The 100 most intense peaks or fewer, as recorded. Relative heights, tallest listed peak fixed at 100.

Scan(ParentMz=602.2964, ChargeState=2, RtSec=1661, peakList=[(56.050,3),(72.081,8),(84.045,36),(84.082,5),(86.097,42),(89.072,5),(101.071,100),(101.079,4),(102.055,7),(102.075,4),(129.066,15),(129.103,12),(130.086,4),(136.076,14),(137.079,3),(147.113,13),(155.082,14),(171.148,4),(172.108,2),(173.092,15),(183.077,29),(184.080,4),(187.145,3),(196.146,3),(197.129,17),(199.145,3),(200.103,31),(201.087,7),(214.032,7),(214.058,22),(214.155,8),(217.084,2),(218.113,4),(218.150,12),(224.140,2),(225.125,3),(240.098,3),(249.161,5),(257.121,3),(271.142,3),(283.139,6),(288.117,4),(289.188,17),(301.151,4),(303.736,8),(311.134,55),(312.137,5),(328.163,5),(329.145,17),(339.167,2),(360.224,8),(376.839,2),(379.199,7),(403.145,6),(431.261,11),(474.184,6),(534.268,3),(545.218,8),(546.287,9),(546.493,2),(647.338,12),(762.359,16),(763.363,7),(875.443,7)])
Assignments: 147.113: y1 +K; 218.150: y2 +A; 289.188: y3 +A; 360.224: y4 +A; 431.261: y5 +A; 546.287: y6 +D; 647.338: y7 +T; 762.359: y8 +D; 875.443: y9 +I; 201.087: b2 +EA; 329.145: b3 +Q; 129.103: y1-H2O; 130.086: y1-NH3; 183.077: b2-H2O; 311.134: b3-H2O; 102.055: a1; 173.092: a2; 301.151: a3; 172.108: AQ-CO internal; 200.103: AQ internal; 217.084: DT internal; 288.117: TDA internal; 403.145: DTDA internal; 84.045: immonium E-H2O; 84.082: immonium K-NH3; 86.097: immonium L/I; 101.071: immonium Q; 102.075: immonium Q iso1; 184.080: b2-H2O iso1; 312.137: b3-H2O iso1; 763.363: y8 iso1
Top hit: EAQIDTDAAAAK - 99%
Chemical formula: C49H82N14O21
Calculated mass: 1202.5779 Da
Bond coverage: 10 of 11
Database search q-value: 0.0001
Protein: Exopolysaccharide export protein/domain GumC/Wzc1 (GumC) (R53137_KAKDMLNK_00104, A0ABN9YNG7)
Organism: Fructobacillus tropaeoli
Stretches of unproven order: E1-A2

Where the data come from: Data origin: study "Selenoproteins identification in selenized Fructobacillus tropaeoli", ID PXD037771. Origin (species): Fructobacillus tropaeoli. Sample conditions: strain: CRL 2034; material: cell-free extract; medium: MRSf; time: 24 h growth; extract: size-exclusion chromatography selenium peak fraction, trypsin digest. Cleaved with trypsin. Setup: Q Exactive HF, HCD.